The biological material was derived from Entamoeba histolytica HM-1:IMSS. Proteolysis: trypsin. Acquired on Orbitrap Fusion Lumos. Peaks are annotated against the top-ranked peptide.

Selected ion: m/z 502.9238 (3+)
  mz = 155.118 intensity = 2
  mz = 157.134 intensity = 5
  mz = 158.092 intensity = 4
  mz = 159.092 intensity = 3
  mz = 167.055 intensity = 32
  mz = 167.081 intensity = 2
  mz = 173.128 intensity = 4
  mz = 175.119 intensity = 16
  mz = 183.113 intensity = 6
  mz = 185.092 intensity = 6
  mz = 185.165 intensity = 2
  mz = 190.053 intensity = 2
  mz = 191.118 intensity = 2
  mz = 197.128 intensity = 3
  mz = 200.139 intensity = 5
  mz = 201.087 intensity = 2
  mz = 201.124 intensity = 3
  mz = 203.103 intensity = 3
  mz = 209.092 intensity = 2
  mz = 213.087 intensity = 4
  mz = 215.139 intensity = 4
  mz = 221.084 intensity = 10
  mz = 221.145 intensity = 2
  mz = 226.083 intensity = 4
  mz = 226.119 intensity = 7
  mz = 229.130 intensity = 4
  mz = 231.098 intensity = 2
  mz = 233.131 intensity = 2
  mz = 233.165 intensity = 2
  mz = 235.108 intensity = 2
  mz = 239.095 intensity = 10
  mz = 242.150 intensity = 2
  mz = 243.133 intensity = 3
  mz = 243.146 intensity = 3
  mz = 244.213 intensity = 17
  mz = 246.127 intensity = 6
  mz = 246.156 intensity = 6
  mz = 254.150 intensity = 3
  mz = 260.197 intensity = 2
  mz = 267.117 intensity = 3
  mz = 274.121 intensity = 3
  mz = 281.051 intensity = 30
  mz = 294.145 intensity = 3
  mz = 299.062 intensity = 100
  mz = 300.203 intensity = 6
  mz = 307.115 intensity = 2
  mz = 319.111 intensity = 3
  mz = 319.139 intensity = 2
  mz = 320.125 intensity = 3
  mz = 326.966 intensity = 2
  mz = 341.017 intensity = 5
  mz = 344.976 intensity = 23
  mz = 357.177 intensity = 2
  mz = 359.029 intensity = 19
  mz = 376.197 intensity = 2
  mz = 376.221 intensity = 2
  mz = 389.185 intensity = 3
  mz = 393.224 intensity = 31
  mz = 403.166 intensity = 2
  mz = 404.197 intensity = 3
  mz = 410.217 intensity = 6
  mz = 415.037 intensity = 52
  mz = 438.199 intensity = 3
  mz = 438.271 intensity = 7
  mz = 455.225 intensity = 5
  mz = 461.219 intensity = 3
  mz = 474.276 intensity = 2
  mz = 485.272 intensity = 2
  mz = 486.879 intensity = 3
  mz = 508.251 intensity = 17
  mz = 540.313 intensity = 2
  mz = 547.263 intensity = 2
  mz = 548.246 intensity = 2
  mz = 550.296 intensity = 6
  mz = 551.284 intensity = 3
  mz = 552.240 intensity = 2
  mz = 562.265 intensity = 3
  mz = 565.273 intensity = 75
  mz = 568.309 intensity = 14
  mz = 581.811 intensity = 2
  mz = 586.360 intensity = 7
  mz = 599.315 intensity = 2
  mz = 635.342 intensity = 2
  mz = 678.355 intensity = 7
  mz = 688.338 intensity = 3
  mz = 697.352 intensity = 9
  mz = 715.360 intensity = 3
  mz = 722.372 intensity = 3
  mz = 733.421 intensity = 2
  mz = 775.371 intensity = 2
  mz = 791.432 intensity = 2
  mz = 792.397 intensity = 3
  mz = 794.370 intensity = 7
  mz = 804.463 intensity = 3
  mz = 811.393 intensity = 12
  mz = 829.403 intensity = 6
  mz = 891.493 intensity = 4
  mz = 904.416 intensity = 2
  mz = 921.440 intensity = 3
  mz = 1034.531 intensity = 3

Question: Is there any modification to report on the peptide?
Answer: No modifications to list.

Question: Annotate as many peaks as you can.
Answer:
y1 +R	175.119
y2 +A	246.156
y3 +F	393.224
y4 +D	508.251
y5 +G	565.273
y6 +I	678.355
y7 +N	792.397
y8 +E	921.440
y9 +L	1034.531
y10++ +K	581.811
b2 +ET	231.098
b6	715.360
b7 +N	829.403
y1-NH3	158.092
y2-NH3	229.130
y3-NH3	376.197
y5-H2O	547.263
y5-NH3	548.246
y7-NH3	775.371
y8-NH3	904.416
b2-H2O	213.087
b4-H2O	455.225
b5-H2O	568.309
b6-H2O	697.352
b7-H2O	811.393
a2	203.103
int GDF	320.125
int LEN	357.177
int NKLE	485.272

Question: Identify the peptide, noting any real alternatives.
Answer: ETNKLENIGDFAR (0.99)

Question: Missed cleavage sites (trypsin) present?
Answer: Yes, 1: after K4.

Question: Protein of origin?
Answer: Actin, putative (EHI_163580, C4M3T9), residues 38 to 50.

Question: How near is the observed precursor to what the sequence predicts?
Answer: m/z calculated: 502.9231. Resulting error: +1.4 ppm.